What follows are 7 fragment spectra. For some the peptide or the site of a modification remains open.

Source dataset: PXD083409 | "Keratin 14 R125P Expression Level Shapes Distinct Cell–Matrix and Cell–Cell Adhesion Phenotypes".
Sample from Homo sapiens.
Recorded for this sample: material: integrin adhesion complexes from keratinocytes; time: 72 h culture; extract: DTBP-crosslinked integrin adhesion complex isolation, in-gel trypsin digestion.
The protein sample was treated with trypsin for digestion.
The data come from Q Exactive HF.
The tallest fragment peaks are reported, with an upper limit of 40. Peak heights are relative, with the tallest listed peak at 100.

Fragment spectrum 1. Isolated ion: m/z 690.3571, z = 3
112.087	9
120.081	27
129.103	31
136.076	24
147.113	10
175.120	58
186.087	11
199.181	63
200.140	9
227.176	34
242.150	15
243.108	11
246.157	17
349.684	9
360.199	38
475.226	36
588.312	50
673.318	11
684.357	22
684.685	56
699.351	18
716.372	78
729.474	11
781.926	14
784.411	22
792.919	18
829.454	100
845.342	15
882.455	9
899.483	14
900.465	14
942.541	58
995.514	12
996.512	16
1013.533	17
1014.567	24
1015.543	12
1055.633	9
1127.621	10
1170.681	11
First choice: QNLEPLFEQYINNLRR, carrying a sodium ion in place of a proton (+21.982 Da) at an undetermined site
Reliability: 0.35
Runners-up: none close
Peak assignments:
- Imm-R-NH3, 112.087
- Imm-F, 120.081
- Imm-Y, 136.076
- y1, 175.120
- b2, 243.108
- precursor-H2O+++, 684.357
- precursor-NH3+++, 684.685
- b6-H2O, 699.351
- y12++, 781.926

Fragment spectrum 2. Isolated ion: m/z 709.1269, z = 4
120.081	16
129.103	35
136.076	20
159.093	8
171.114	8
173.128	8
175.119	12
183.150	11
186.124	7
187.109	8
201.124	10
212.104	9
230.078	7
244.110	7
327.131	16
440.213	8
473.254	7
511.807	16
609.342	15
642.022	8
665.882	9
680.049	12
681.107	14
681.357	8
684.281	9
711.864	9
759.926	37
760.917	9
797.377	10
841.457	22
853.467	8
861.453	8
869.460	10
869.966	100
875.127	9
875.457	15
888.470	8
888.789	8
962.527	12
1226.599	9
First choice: LPNDLEDLK(+57.02)GYTSLSLFLQRPNSR
Reliability: 0.40
Runners-up: none close
Peak assignments:
- Imm-F, 120.081
- Imm-Y, 136.076
- internal SL-CO, 173.128
- y1, 175.119
- a2, 183.150
- internal SL, 201.124
- internal PN, 212.104
- internal ND, 230.078
- internal PND, 327.131
- b4, 440.213
- y4, 473.254
- y10++, 609.342
- y16+++, 642.022
- y11++, 665.882
- internal PNDLED, 684.281
- y13++, 759.926
- b7, 797.377
- y14++, 841.457
- y7-NH3, 853.467
- y15-NH3++, 861.453
- y15++, 869.966
- y22+++, 875.127
- y22+++ iso1, 875.457
- y16++, 962.527

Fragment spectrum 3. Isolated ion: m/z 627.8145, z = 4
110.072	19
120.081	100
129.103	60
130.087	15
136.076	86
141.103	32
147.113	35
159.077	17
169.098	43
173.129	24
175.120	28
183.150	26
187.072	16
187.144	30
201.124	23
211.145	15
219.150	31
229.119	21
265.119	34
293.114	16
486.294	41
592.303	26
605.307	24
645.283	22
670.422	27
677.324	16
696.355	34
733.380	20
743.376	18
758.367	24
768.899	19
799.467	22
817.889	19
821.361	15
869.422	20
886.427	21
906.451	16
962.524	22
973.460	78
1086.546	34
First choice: VFTASPASIAATSFS(+79.97)EDTLKKEK
Reliability: 0.20
Runners-up: VFTASPASIAATS(+79.97)FSEDTLKKEK, 0.20; VFTASPASIAAT(+79.97)SFSEDTLKKEK, 0.10
Peak assignments, taking the likeliest candidate:
- Imm-F, 120.081
- y1-H2O, 129.103
- y1-NH3, 130.087
- y1, 147.113
- a2, 219.150
- y13-H3PO4++, 733.380
- b8-H2O, 743.376
- y14-H3PO4++, 768.899
- y14++, 817.889

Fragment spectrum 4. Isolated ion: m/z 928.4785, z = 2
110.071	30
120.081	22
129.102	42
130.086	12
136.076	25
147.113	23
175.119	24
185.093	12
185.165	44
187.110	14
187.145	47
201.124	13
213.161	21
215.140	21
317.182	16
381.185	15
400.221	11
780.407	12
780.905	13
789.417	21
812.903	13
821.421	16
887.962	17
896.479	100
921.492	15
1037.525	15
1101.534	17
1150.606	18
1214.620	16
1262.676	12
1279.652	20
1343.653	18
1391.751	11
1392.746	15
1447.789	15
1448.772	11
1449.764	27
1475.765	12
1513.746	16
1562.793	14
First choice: TLQGLEIELQSQLSM(+15.99)K with a sodium ion in place of a proton (+21.982 Da) (unlocalised)
Reliability: 0.45
Runners-up: TIQGLEIELQSQLSM(+15.99)K and a sodium ion in place of a proton (+21.982 Da), position not fixed by the fragments, 0.45
Peak assignments, taking the likeliest candidate:
- y1-H2O, 129.102
- y1-NH3, 130.086
- y1, 147.113
- a2, 187.145
- b2, 215.140
- y3-CH4SO, 317.182
- y3, 381.185
- b4, 400.221
- y14-CH4SO++, 789.417
- y14-NH3++, 812.903
- y14++, 821.421
- precursor-CH4SO++, 896.479
- y9-CH4SO, 1037.525
- y9, 1101.534
- y10-CH4SO, 1150.606
- y10, 1214.620
- y11-CH4SO, 1279.652
- y11, 1343.653
- y12-CH4SO, 1392.746
- a13, 1447.789
- y13-CH4SO, 1449.764
- b13, 1475.765
- y13, 1513.746
- b14, 1562.793

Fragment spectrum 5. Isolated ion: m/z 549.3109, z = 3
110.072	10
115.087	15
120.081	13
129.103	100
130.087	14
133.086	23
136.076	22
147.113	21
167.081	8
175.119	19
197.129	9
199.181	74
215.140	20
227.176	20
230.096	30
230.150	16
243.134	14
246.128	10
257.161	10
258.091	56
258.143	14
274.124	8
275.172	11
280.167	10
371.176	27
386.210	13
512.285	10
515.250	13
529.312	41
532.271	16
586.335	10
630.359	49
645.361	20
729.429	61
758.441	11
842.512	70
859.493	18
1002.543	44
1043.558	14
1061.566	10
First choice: LLETKW(+15.99)TLLQEQK
Reliability: 0.90
Runners-up: none close
Modifications: oxidation on W6 | Monoisotopic mass: 1644.9087 Da | Share of listed intensity explained: 40% | Cleavages seen: 8 of 12
Peak assignments:
- y1-H2O, 129.103
- y1-NH3, 130.087
- y1, 147.113
- a2, 199.181
- b2, 227.176
- y2-H2O, 257.161
- y2-NH3, 258.143
- y2, 275.172
- y3-H2O, 386.210
- y4-NH3, 515.250
- y4, 532.271
- y9-H2O++, 586.335
- y5, 645.361
- y6, 758.441
- y7, 859.493
- y8-H2O, 1043.558
- y8, 1061.566

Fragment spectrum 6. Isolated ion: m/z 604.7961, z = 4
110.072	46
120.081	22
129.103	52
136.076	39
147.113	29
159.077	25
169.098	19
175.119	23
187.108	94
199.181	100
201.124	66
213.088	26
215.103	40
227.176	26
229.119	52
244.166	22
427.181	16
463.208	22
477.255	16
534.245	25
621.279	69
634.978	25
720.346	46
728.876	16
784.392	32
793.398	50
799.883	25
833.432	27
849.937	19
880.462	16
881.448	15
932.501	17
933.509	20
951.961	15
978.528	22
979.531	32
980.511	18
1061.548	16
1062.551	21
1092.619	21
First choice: not identified

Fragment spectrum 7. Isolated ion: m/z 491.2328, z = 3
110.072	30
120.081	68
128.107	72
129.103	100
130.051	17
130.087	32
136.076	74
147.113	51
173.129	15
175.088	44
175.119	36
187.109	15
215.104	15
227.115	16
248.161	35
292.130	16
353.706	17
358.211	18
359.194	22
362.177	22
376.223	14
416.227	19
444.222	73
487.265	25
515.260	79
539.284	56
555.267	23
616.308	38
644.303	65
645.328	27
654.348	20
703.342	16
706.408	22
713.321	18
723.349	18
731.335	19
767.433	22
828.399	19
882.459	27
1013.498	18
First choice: SRAEAESW(+15.99)YQTK
Reliability: 0.75
Runners-up: none close
Peak assignments:
- y1-H2O, 129.103
- y1-NH3, 130.087
- Imm-Y, 136.076
- y1, 147.113
- b2-NH3, 227.115
- y2, 248.161
- internal YQ, 292.130
- y3-H2O, 358.211
- y3-NH3, 359.194
- y5-H2O++, 362.177
- y3, 376.223
- a4, 416.227
- b4, 444.222
- a5, 487.265
- b5, 515.260
- y4, 539.284
- a6, 616.308
- b6, 644.303
- a7, 703.342
- b7-H2O, 713.321
- y5-H2O, 723.349
- b7, 731.335
- y6, 828.399